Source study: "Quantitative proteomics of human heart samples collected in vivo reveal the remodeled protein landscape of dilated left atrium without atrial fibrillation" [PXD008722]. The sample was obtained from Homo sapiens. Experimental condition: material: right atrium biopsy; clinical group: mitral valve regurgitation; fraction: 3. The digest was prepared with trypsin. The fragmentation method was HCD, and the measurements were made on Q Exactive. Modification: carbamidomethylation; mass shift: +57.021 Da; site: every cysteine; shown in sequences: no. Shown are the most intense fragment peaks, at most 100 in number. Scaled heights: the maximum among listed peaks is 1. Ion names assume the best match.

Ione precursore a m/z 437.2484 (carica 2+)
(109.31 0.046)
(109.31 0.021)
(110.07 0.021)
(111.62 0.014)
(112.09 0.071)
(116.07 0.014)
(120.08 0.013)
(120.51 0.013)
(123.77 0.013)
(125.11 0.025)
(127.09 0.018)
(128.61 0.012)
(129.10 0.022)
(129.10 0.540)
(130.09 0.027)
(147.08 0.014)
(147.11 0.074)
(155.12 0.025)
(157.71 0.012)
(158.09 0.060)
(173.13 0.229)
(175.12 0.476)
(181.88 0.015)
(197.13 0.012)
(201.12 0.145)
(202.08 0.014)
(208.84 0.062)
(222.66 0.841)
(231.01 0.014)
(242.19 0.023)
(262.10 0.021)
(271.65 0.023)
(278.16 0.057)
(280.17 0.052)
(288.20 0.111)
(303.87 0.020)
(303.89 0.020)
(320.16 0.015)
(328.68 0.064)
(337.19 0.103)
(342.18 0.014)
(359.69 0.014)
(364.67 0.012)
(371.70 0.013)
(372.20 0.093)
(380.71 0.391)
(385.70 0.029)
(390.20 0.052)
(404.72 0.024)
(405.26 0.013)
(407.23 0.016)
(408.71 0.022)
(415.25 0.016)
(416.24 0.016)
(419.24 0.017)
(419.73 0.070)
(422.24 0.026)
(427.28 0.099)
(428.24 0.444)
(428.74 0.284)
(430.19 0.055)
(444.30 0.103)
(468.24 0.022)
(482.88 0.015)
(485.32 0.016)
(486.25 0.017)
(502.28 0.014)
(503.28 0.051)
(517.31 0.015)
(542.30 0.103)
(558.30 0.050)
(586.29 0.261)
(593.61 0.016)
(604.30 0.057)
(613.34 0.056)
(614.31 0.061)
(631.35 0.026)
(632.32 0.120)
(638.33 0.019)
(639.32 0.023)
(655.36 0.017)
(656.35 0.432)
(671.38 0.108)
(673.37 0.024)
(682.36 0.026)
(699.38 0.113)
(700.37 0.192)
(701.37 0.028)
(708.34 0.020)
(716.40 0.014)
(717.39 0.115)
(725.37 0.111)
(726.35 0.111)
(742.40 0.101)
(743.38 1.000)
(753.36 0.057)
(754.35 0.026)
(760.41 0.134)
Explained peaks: 112.09 = imm R-NH3; 158.09 = y1-NH3; 173.13 = a2; 175.12 = y1; 201.12 = b2; 202.08 = SN internal; 271.65 = y4-NH3 2+; 280.17 = y4 2+; 288.20 = y2; 328.68 = y5-NH3 2+; 337.19 = y5 2+; 371.70 = y6-H2O 2+; 380.71 = y6 2+; 427.28 = y3-NH3; 428.24 = p-H2O 2+; 428.74 = p-NH3 2+; 430.19 = b4; 444.30 = y3; 542.30 = y4-NH3; 558.30 = a5; 586.29 = b5; 655.36 = y5-H2O; 656.35 = y5-NH3; 671.38 = a6; 673.37 = y5; 682.36 = b6-NH3; 699.38 = b6; 742.40 = y6-H2O; 743.38 = y6-NH3; 760.41 = y6
Possible identities: {"LSNDRIR": "99%"}
Mods: none
Theoretical neutral mass: 872.4828 Da
Error: -0.6 ppm
Share of listed intensity explained: 58%
Taxon: Homo sapiens
Precursor neutral mass: 872.482 Da
Order not fixed by the main ion series: none